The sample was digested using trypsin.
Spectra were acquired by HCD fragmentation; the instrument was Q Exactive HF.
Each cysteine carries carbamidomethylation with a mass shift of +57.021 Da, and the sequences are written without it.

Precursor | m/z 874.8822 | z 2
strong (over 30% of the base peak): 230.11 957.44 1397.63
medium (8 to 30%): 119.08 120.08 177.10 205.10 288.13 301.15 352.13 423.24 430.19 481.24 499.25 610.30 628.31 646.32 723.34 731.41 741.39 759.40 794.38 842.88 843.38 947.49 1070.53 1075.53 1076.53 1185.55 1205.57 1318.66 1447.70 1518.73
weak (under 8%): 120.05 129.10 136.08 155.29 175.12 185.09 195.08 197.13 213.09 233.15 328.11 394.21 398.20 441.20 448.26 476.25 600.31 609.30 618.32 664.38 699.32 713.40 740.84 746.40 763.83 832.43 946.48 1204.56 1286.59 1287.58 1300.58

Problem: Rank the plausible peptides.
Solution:
  GFM[Oxidation]PDDLYANADFTR - 0.99

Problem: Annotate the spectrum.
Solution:
1397.63 → y12
957.44 → y8
205.10 → b2
794.38 → y7
843.38 → prec-CH4SO²⁺ iso1
352.13 → b3
423.24 → y3
1070.53 → y9
1185.55 → y10
177.10 → a2
842.88 → prec-CH4SO²⁺
120.08 → immonium F
288.13 → b3-CH4SO
723.34 → y6
699.32 → y12²⁺
328.11 → int. PDD
441.20 → int. PDDL
1300.58 → y11
175.12 → y1
609.30 → y5
763.83 → y13-H2O²⁺
136.08 → immonium Y

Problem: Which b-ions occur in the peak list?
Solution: b2 and b3.

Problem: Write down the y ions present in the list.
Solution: y1, y3, y5, y6, y7, y8, y9, y10, y11 and y12.

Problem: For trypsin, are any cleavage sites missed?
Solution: Missed cleavages: none.